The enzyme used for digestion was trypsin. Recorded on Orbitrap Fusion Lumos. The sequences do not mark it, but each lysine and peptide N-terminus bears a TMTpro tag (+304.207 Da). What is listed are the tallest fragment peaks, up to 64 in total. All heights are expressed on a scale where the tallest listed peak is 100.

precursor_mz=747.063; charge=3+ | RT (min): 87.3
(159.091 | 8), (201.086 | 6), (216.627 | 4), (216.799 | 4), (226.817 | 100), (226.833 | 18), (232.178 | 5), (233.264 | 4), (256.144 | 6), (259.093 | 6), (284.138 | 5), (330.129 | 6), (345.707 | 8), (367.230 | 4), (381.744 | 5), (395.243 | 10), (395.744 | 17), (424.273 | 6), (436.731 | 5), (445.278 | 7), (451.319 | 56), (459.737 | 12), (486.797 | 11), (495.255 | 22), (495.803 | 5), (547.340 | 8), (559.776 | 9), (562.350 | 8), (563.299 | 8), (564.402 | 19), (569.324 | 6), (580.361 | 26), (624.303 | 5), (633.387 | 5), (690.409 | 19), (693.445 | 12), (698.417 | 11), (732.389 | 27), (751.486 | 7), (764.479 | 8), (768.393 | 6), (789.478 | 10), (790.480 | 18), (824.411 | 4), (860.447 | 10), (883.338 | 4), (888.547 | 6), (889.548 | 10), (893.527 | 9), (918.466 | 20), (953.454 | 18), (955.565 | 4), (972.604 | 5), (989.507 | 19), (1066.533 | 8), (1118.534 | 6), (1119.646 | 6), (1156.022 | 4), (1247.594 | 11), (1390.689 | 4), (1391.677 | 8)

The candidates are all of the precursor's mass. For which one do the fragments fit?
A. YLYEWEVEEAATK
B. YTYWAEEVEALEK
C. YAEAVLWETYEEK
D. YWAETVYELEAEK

Final answer: B, YTYWAEEVEALEK.

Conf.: 0.99
Fragment annotation:
y1+: 451.319
y2+: 580.361
y3+: 693.445
y4+: 764.479
y5+: 893.527
b2+: 569.324
b3+: 732.389
b4+: 918.466
b5+: 989.507
b6+: 1118.534
b7+: 1247.594
y2-H2O+: 562.350
internal AEE: 330.129
Imm-W: 159.091
Another precursor seems to contribute: TVGAGVVTEILE (2+, m/z 746.43): b4+ 633.387, b5+ 690.409, b6+ 789.478, b7+ 888.547